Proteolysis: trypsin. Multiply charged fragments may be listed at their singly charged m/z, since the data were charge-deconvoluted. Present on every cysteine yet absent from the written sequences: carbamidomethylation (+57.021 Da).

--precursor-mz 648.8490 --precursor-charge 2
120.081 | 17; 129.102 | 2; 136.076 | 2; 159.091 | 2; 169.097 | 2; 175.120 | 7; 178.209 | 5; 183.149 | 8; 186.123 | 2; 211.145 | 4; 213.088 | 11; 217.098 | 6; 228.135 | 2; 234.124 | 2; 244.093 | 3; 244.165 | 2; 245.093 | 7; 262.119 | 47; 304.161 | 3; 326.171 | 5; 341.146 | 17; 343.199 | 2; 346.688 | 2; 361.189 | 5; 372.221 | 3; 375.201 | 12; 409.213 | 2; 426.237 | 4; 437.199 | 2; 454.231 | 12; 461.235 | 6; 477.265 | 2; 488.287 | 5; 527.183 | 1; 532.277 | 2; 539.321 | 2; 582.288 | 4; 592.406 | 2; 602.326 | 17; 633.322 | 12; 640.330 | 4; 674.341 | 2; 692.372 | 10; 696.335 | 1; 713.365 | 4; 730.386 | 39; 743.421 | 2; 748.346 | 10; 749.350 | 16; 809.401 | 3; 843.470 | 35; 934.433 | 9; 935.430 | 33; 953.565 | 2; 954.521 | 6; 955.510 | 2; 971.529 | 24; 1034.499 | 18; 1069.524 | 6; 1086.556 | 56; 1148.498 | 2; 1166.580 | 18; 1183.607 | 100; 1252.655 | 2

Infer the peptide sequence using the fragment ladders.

The uncharged mass of the precursor at m/z 648.8490 (2+) is 1295.683 Da.

Take water plus a proton (19.018) as the start and read the y series from the C-terminus:
y1 175.120: +156.102 = R
y2 304.161: +129.041 = E
y3 375.201: +71.040 = A
y4 488.287: +113.086 = L/I
y5 602.326: +114.039 = N
y6 730.386: +128.060 = Q
y7 843.470: +113.084 = L/I
y8 971.529: +128.059 = Q
y9 1086.556: +115.027 = D
y10 1183.607: +97.051 = P
The whole peptide (MH+) lies 113.08 above the last y ion, matching L/I

b ladder, starting at 1.007 for a proton, read from the N-terminus:
b2 211.145: +210.138 = a gap, perhaps L/I + P
b3 326.171: +115.026 = D
b4 454.231: +128.060 = Q

The peptide that matches is LPDQLQNLAER, with a calculated mass of 1295.683 Da. Telling L from I takes more than these masses.

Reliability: secure, 99%
Annotation: y1 = 175.120; y2 = 304.161; y3 = 375.201; y4 = 488.287; y5 = 602.326; y6 = 730.386; y7 = 843.470; y8 = 971.529; y9 = 1086.556; y10 = 1183.607; b2 = 211.145; b3 = 326.171; b4 = 454.231; y6-NH3 = 713.365; y8-H2O++ = 477.265; y9-NH3 = 1069.524; y10-NH3 = 1166.580; b4-NH3 = 437.199; a2 = 183.149; a4 = 426.237; precursor-NH3++ = 640.330; internal PD = 213.088; internal NL = 228.135; internal DQ = 244.093; internal PDQ = 341.146; internal PDQLQ = 582.288; internal PDQLQN = 696.335